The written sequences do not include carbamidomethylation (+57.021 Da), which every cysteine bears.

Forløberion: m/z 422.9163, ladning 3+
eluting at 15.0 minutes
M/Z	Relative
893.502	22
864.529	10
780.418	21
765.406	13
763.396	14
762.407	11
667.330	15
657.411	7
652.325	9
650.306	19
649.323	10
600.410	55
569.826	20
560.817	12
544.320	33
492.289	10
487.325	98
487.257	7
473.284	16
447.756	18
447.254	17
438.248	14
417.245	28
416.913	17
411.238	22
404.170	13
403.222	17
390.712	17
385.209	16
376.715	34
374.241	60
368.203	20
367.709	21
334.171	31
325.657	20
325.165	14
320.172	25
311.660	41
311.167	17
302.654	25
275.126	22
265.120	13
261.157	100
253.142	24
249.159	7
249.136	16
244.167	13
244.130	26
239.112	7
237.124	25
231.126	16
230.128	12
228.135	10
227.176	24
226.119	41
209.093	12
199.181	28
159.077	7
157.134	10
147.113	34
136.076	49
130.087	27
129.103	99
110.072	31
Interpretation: KHHTYILINK (confidence 99%)
Chemical formula: C59H95N17O14; Calculated monoisotopic mass: 1265.7244 Da; Explained intensity: 72%; Backbone bonds with an ion: 7 of 9; Protein match: Melanoma-associated antigen F1 (MAGEF1, Q9HAY2); Protein positions: 139-148; Species: Homo sapiens; Observed mass: 1265.727 Da; Order not shown by the fragments: T4-Y5
Interpreted peaks:
147.11 y1
261.16 y2
374.24 y3
487.33 y4
244.17 y4++
600.41 y5
864.53 y7
569.83 y9++
403.22 b3
667.33 b5
334.17 b5++
780.42 b6
390.71 b6++
893.50 b7
447.25 b7++
560.82 b9++
129.10 y1-H2O
130.09 y1-NH3
244.13 y2-NH3
492.29 y8-H2O++
249.14 b2-NH3
385.21 b3-H2O
649.32 b5-H2O
650.31 b5-NH3
325.17 b5-H2O++
325.66 b5-NH3++
762.41 b6-H2O
763.40 b6-NH3
438.25 b7-H2O++
416.91 precursor-H2O+++
417.25 precursor-NH3+++
199.18 int(IL-CO)
227.18 int(IL)
228.14 int(IN)
237.12 int(TY-CO)
239.11 int(HT)
265.12 int(TY)
275.13 int(HH)
110.07 immonium H
136.08 immonium Y
447.76 b7++ isotope

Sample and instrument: The sample is from Homo sapiens. Proteins were proteolysed with trypsin. Precursor fragmentation: HCD.